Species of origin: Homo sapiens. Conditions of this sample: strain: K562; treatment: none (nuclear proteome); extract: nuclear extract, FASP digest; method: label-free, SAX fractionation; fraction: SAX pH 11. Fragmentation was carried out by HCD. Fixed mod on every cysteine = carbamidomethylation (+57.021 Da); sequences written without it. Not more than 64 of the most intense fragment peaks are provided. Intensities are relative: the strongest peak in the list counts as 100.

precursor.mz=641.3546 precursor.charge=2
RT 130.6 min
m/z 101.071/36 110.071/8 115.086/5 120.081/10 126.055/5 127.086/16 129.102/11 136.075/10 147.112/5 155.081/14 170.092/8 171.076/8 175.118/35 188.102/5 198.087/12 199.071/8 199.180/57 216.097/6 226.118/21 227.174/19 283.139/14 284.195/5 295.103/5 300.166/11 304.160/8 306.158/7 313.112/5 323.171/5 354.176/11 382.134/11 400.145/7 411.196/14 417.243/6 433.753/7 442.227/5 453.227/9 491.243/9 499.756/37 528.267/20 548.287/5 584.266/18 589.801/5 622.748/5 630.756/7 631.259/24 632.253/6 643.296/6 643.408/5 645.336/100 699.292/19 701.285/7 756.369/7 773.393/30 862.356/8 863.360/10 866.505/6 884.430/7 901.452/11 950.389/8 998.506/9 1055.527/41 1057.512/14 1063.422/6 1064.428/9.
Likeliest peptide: LLGPQQPMLER [99%]
Modified residues: none; Chemical formula: C56H96N16O16S; Error: +2.8 ppm; Share of listed intensity explained: 62%; Backbone bonds with an ion: 9 of 10; Source protein: Histone-lysine N-methyltransferase 2D (KMT2D, O14686); Location: 4152-4162; Observed mass: 1280.695 Da; Order not shown by the fragments: none
What each peak is: Q immonium at 101.071, int(GP-CO) at 127.086, int(GP) at 155.081, y1+ at 175.118, a2+ at 199.180, int(PQ) at 226.118, b2+ at 227.174, int(GPQ) at 283.139, b3+ at 284.195, y2+ at 304.160, y5++ at 323.171, int(PQQ) at 354.176, int(GPQQ) at 411.196, y3+ at 417.243, y7-H2O++ at 442.227, y8-NH3++ at 491.243, y8++ at 499.756, y9++ at 528.267, y4+ at 548.287, y5+ at 645.336, y6-NH3+ at 756.369, y6+ at 773.393, y7-NH3+ at 884.430, y7+ at 901.452, y8+ at 998.506, y9+ at 1055.527